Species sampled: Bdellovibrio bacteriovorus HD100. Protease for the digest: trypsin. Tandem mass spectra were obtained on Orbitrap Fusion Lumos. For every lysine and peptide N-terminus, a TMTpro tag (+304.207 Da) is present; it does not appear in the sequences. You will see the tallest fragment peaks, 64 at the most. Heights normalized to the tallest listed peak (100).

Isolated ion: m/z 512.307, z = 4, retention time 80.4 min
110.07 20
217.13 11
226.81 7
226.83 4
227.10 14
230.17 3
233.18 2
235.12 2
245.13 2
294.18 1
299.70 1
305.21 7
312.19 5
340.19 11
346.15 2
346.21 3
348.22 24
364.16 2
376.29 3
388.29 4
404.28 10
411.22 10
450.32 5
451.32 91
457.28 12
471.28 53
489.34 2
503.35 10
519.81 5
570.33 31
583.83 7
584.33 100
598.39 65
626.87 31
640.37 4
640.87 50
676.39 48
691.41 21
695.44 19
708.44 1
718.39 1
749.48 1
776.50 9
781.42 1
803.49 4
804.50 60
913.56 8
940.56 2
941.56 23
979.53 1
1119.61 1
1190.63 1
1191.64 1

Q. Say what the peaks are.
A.
y1 +K 451.32
y2 +F 598.39
y2^2 299.70
y3 +P 695.44
y3^2 348.22
b1 +V 404.28
b2 +V 503.35
b4 +MG 691.41
b5 +L 804.50
b6 +H 941.56
b6^2 471.28
b7^2 +P 519.81
b8^2 +E 584.33
b9^2 +I 640.87
b10^2 +A 676.39
a1 376.29
a5 776.50
a6 913.56
internal-PF-28 217.13
internal-PE 227.10
internal-HP 235.12
internal-PF 245.13
internal-PEI 340.19
internal-HPE-18 346.15
internal-HPE 364.16
internal-PEIA 411.22
imm. H 110.07
whole tag 305.21

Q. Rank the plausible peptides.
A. VVMGLHPEIAPFK
Probability correct: 99%

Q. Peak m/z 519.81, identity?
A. For m/z 519.81, the assignment is b7^2: the first 7 residues (VVMGLHP), charge 2+.

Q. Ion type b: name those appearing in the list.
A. b1, b2, b4, b5, b6, b7, b8, b9 and b10.

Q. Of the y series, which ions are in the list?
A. y1, y2 and y3.